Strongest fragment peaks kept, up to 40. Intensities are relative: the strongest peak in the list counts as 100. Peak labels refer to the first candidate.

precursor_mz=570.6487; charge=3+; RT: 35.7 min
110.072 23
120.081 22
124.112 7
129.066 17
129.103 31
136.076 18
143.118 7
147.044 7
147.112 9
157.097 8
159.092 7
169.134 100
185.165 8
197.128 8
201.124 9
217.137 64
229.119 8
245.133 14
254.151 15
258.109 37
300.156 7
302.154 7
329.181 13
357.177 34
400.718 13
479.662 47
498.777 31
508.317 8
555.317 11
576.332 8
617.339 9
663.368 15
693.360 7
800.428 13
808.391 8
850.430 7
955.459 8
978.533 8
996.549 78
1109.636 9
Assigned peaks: 147.112 y1+, 576.332 y6+, 663.368 y7+, 800.428 y8+, 400.718 y8++, 996.549 y10+, 498.777 y10++, 1109.636 y11+, 555.317 y11++, 245.133 b2+, 302.154 b3+, 129.103 y1-H2O+, 978.533 y10-H2O+, 217.137 a2+, 129.066 int GA, 169.134 int PV-CO, 197.128 int PV, 201.124 int EV-CO, 229.119 int EV, 258.109 int GAE, 300.156 int AEV, 357.177 int GAEV, 110.072 imm(H)
Peptide: LMGAEVIPVHSGSATLK
Certainty: 0.99
Monoisotopic mass: 1708.9182 Da; Precursor error: +3.6 ppm; Cleavages seen: 8 of 16; Measured neutral mass: 1708.924 Da

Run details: Digestion of the proteins employed trypsin. MS instrument: Q Exactive | fragmentation: HCD.